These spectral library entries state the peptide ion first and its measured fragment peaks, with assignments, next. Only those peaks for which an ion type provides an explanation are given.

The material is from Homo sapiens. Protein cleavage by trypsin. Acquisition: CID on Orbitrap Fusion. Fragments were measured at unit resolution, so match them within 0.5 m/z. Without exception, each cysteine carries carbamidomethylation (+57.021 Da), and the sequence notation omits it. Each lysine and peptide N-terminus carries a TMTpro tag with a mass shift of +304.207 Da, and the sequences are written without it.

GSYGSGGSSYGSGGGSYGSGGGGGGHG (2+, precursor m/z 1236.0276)
555.3 19 y8; 699.3 35 y10; 756.3 24 b5;
813.4 15 b6; 862.3 23 y11; 870.5 15 b7;
949.4 15 y12; 957.5 23 b8; 1006.4 19 y13;
1026.5 16 b9-H2O; 1044.6 28 b9; 1045.5 19 b9 M+1;
1063.5 22 y14; 1120.5 47 y15; 1189.6 78 b10-H2O;
1198.7 100 b26²⁺; 1207.6 88 b10 or y16; 1227.0 32 precursor-H2O²⁺;
1264.6 86 b11 or y17; 1351.6 40 b12; 1352.6 17 b12 M+1;
1408.7 19 b13; 1427.6 35 y18; 1465.7 20 b14;
1514.6 22 y19; 1522.7 19 b15; 1609.7 31 b16;
1715.7 19 y22; 1754.7 20 b17-H2O; 1772.8 37 b17;
1829.8 21 b18; 1859.7 21 y24; 1916.9 21 b19
Confidence: confident